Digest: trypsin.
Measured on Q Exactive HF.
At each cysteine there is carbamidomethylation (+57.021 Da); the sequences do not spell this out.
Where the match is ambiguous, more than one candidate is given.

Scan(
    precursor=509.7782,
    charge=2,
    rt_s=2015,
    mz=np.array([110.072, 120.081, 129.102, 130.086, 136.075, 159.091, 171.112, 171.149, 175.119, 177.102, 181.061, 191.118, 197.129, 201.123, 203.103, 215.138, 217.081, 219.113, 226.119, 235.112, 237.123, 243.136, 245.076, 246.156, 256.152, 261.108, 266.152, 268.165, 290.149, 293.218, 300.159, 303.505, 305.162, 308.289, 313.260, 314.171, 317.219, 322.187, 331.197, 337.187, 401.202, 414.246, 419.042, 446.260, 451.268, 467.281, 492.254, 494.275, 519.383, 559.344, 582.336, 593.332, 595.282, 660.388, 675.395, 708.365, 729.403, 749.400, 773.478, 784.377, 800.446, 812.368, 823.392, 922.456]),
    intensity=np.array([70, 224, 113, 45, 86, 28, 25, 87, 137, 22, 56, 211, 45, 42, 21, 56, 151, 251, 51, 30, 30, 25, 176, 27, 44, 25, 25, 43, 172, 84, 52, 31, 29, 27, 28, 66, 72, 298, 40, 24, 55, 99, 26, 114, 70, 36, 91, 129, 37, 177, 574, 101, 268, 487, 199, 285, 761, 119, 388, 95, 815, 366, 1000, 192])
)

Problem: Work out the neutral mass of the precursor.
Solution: 1017.542 Da, found by subtracting 1.00728 from the m/z and multiplying the difference by 2.

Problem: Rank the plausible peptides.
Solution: AFAFAPPAAR, 99%

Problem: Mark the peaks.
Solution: 120.081 [imm F], 175.119 [y1], 191.118 [a2], 219.113 [b2], 246.156 [y2], 256.152 [y5++], 266.152 [int(APP)], 290.149 [b3], 337.187 [int(APPA)], 414.246 [y4], 494.275 [y5-NH3], 582.336 [y6], 729.403 [y7], 800.446 [y8]

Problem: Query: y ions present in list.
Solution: y1, y2, y4, y5, y6, y7 and y8.

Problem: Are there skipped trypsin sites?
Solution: Missed cleavages: none.